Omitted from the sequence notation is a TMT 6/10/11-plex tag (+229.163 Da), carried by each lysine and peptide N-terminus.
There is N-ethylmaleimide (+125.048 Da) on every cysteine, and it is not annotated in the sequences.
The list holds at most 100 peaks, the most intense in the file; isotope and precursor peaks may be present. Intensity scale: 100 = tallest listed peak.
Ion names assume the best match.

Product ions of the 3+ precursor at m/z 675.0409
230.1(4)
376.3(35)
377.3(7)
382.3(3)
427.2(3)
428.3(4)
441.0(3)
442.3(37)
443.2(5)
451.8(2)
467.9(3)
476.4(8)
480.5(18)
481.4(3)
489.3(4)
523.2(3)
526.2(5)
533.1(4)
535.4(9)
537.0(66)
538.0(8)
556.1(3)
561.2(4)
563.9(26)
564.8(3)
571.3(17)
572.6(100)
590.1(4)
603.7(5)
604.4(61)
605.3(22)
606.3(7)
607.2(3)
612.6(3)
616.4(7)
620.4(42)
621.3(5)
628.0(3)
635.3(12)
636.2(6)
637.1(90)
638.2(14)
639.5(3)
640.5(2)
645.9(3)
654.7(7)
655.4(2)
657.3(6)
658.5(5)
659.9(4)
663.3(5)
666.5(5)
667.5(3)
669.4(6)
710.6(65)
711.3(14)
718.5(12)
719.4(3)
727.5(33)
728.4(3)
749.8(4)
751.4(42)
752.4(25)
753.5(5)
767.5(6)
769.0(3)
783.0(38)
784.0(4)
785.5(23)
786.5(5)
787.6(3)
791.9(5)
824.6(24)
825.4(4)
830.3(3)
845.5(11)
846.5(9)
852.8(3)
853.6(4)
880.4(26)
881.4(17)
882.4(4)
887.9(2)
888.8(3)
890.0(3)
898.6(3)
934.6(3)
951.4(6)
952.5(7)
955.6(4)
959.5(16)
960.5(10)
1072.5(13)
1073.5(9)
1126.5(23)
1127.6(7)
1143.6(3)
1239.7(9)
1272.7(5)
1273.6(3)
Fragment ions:
376.3  y1
604.4  y2
751.4  y3
880.4  y4
951.4  y5
635.3  b3
845.5  b5
959.5  b7
480.5  b7^2
1072.5  b8
537.0  b8^2
1143.6  b9
572.6  b9^2
1272.7  b10
637.1  b10^2
710.6  b11^2
824.6  b12^2
377.3  y1 M+1
605.3  y2 M+1
636.2  b3 M+1
752.4  y3 M+1
881.4  y4 M+1
960.5  b7 M+1
1073.5  b8 M+1
1273.6  b10 M+1
Proposed sequence: EYLPIGGLAEFCK [0.99]
PTMs: only the fixed ones | Intensity explained: 55% | Bond coverage: 8 of 12 | Protein: Aspartate aminotransferase, mitochondrial (Got2, P05202) | Residues: 95-107 | Species: Mus musculus | Residues the ladder does not order: E1-L3, P4-I5

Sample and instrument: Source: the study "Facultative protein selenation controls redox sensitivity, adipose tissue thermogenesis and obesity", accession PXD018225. Sample organism: Mus musculus. Proteins were digested with trypsin. MS/MS on LTQ Orbitrap Velos, fragmentation by CID. Fragment m/z values are accurate only to about 0.5.